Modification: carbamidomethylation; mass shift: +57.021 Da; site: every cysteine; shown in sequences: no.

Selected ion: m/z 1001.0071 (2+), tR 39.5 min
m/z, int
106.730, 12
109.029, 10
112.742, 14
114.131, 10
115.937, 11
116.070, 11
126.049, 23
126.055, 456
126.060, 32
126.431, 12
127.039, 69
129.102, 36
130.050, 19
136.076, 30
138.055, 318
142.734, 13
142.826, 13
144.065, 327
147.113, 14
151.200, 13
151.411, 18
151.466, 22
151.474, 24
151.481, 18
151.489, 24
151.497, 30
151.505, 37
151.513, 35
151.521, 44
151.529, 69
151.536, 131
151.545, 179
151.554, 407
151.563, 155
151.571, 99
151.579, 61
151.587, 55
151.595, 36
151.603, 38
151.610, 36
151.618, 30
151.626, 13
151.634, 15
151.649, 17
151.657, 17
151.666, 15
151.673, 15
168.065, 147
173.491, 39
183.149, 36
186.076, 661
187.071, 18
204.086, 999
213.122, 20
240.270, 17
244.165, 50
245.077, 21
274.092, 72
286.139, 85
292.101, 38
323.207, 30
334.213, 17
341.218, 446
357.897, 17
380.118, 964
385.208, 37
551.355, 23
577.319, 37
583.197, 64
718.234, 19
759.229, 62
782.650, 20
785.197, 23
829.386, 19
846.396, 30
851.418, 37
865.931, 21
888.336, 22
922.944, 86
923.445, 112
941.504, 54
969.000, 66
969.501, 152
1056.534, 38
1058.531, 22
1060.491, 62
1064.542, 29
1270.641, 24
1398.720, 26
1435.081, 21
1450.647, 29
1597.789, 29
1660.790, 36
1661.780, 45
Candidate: ADVVW(+31.99)KDVDGVSM(+15.99)PIPPK - 40%
Precursor neutral mass: 2000.000 Da
Annotation:
147.113  y1
244.165  y2
341.218  y3
551.355  y5
941.504  y9
1056.534  y10
1270.641  y12
1398.720  y13
187.071  b2
286.139  b3
385.208  b4
846.396  b7
1060.491  b9
1450.647  b13
1660.790  b15
129.102  y1-H2O
323.207  y3-H2O
969.000  precursor-CH4SO(2+)
969.501  precursor-CH4SO(2+) iso1
1661.780  b15 iso1

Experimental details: Digestion of the proteins employed trypsin. Instrument: Orbitrap Fusion; fragmentation: HCD.